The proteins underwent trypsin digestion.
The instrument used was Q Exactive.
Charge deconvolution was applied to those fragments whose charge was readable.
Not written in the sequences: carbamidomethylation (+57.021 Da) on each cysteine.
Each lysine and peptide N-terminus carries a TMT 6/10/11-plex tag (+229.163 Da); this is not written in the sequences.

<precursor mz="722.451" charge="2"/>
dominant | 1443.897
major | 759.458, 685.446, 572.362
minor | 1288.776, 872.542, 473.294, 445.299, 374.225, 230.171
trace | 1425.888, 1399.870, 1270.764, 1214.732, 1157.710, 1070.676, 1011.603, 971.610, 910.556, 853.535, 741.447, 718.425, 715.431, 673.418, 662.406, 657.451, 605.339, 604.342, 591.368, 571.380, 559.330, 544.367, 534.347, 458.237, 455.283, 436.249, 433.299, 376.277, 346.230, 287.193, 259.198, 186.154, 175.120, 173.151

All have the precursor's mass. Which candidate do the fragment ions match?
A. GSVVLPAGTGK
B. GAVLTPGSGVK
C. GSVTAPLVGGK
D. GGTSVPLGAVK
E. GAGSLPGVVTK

Answer A: GSVVLPAGTGK. Compare the matched b and y ions: 18 for A, 3 for B, 9 for C, 3 for D and 3 for E.

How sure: 0.99
Identified fragments: 1443.897 [p], 759.458 [y6], 572.362 [b4], 685.446 [b5], 473.294 [b3], 230.171 [intact tag], 872.542 [y7], 374.225 [b2], 445.299 [a3], 591.368 [y4], 544.367 [a4], 433.299 [y2], 971.610 [y8], 376.277 [y1], 657.451 [a5], 662.406 [y5], 287.193 [b1], 346.230 [a2], 534.347 [y3], 853.535 [b7], 741.447 [y6-H2O], 1070.676 [y9], 259.198 [a1], 1157.710 [y10], 910.556 [b8], 1011.603 [b9], 455.283 [b3-H2O]